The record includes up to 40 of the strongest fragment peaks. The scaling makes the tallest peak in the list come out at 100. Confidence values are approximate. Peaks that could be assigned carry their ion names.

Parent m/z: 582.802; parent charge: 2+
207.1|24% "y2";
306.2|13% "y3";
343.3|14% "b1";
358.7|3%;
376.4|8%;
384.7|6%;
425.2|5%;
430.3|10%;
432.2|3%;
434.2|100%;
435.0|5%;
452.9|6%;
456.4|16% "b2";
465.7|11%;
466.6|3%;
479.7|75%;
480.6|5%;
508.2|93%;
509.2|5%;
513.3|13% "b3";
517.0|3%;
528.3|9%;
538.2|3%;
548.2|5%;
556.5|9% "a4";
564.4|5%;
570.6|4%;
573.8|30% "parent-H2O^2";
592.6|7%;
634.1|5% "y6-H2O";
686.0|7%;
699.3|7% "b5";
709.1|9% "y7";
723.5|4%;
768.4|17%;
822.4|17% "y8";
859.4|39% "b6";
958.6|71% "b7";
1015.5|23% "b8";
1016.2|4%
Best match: [+229.1629]-IIGADC[+57.0215]VGM (prob. 99%)
Modified residues: a TMT 6/10/11-plex tag on the N-terminus and carbamidomethylation on C6 | Molecular formula: C46[13C]4H86N11[15N]O15S2 | Intensity explained: 42% | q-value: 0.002 | Taxon: Paratrimastix pyriformis | Measured neutral mass: 1163.589 Da | Residues whose order the peaks leave open: A4-D5

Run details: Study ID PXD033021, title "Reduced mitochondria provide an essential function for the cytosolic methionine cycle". The sample analysed here came from Paratrimastix pyriformis. Sample details: material: cells; tmt channels: differential centrifugation subcellular fractions (LOPIT). Cleaved with trypsin. Fragmentation by CID; spectra measured on Orbitrap Fusion. Expect fragment mass errors of up to 0.5 m/z.